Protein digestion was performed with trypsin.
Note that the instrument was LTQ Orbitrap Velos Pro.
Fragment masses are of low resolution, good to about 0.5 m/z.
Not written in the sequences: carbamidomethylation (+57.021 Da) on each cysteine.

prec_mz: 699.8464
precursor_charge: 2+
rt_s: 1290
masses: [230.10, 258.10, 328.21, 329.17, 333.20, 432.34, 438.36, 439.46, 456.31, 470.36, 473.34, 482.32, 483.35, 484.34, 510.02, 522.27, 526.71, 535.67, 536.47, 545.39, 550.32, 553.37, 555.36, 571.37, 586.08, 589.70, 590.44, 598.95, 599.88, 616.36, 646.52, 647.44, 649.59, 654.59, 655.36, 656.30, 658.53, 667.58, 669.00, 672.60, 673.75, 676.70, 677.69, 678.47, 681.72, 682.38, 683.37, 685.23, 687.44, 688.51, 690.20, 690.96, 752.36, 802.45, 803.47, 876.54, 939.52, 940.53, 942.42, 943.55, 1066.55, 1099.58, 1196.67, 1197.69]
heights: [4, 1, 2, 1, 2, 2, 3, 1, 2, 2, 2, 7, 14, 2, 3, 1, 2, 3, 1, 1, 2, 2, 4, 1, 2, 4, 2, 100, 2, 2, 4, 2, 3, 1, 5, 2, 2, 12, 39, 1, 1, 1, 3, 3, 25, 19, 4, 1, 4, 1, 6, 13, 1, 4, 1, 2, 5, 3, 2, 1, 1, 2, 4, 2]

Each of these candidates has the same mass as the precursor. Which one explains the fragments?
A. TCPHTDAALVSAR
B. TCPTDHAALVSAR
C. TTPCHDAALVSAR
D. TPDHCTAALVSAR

C, sequence TTPCHDAALVSAR. Ion types: b and y; matched: 9 for A, 10 for B, 15 for C and 8 for D.

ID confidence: 0.99
Fragment assignments:
333.20: y3
687.44: y7
802.45: y8
598.95: y11^2
649.59: y12^2
690.96: p-H2O^2
688.51: y7 iso1
803.47: y8 iso1